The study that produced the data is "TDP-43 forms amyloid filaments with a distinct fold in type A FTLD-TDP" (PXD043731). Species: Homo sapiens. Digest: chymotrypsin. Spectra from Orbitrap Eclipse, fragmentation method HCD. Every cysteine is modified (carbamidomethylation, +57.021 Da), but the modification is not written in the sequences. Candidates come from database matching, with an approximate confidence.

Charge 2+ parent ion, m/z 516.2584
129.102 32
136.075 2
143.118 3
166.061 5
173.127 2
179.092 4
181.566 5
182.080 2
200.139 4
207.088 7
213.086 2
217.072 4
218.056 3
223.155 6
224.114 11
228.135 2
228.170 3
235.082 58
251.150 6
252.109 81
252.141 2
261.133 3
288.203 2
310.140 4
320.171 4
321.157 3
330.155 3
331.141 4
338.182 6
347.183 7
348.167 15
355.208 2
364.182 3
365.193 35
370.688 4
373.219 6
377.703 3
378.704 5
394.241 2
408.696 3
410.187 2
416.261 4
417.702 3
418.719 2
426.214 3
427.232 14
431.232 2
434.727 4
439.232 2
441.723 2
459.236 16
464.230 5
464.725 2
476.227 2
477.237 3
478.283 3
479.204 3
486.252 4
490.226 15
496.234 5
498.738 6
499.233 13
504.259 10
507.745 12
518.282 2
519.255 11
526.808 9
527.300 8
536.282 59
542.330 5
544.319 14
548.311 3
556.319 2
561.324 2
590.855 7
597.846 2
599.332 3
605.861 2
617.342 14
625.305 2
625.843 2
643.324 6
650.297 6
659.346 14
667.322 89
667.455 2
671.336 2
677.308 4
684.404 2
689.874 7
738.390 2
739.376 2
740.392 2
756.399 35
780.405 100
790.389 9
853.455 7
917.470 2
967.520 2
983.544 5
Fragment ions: 182.08 y1 | 338.18 y2 | 439.23 y3 | 536.28 y4 | 667.32 y5 | 780.41 y6 | 917.47 y7 | 459.24 y7^2 | 252.11 b2 | 365.19 b3 | 496.23 b4 | 320.17 y2-H2O | 321.16 y2-NH3 | 519.26 y4-NH3 | 650.30 y5-NH3 | 235.08 b2-NH3 | 347.18 b3-H2O | 348.17 b3-NH3 | 479.20 b4-NH3 | 677.31 b6-NH3 | 224.11 a2 | 507.75 parent-NH3^2 | 223.16 internal HL-CO | 251.15 internal HL | 355.21 internal PTR | 486.25 internal MPTR | 136.08 immonium Y
Best candidate: NHLMPTRY (confidence 99%)
Modified residues: none
Molecular formula: C45H70N14O12S
Backbone bonds with an ion: 7 of 7
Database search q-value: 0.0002
Precursor neutral mass: 1030.502 Da